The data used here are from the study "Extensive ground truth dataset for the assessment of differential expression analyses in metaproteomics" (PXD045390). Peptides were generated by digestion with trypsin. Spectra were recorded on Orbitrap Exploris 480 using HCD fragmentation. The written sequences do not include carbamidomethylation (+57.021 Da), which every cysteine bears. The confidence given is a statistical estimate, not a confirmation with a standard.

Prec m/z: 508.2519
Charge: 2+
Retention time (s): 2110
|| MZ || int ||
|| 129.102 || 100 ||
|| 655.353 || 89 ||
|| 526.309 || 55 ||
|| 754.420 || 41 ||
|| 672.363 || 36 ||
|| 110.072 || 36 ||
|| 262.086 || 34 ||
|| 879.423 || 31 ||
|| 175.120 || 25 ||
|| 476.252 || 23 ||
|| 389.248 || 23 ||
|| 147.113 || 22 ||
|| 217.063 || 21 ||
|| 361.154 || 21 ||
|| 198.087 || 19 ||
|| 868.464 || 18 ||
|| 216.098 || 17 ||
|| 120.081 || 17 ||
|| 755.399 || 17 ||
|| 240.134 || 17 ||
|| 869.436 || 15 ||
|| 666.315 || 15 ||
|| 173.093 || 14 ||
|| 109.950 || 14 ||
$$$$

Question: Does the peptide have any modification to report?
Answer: Yes - oxidation on M1.

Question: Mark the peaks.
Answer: y1 (175.120), y3 (389.248), y4 (526.309), y5 (655.353), y6 (754.420), y7 (868.464), b2 (262.086), b3 (361.154), b2-CH4SO (198.087), p-CH4SO++ (476.252), Imm-H (110.072)

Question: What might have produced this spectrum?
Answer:
* M[Oxidation]NVEHTLR	near certain

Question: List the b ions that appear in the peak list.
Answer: b2 and b3.

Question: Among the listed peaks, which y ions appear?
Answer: y1, y3, y4, y5, y6 and y7.

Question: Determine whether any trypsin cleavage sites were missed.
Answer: Missed sites: 0.

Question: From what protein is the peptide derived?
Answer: Luciferase-like monooxygenase (RL3984, Q1MC58, Rhizobium johnstonii), residues 270 to 277 (not unique: other genes encoding it, 16).